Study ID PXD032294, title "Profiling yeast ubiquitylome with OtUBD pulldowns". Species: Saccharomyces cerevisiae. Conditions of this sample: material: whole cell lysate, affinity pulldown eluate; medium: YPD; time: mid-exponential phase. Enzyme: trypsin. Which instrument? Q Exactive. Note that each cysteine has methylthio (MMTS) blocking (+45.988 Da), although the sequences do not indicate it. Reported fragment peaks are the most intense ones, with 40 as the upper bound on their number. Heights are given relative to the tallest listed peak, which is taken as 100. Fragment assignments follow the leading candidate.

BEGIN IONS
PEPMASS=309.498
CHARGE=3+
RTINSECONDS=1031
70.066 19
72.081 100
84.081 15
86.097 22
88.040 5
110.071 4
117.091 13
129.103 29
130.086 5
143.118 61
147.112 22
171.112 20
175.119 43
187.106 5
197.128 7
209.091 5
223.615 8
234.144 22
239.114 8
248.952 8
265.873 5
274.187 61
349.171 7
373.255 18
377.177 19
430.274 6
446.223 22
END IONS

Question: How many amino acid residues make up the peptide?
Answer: 9 residues long.

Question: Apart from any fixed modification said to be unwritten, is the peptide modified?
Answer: Modifications to report: none.

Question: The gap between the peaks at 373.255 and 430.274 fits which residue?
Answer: For a gap of 57.019, the match is glycine (G), with residue mass 57.021.

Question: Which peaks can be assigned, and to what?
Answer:
175.119 y1 +R
274.187 y2 +V
373.255 y3 +V
430.274 y4 +G
239.114 b2 +TH
72.081 immonium V
110.071 immonium H

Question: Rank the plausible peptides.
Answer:
- THGNSGVVR	99%

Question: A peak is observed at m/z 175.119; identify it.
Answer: The ion y1 accounts for m/z 175.119: the last residue (R), charge 1+.

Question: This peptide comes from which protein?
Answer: Large ribosomal subunit protein eL33A (RPL33A, P05744), residues 74 to 82; it is shared, with other genes numbering 1.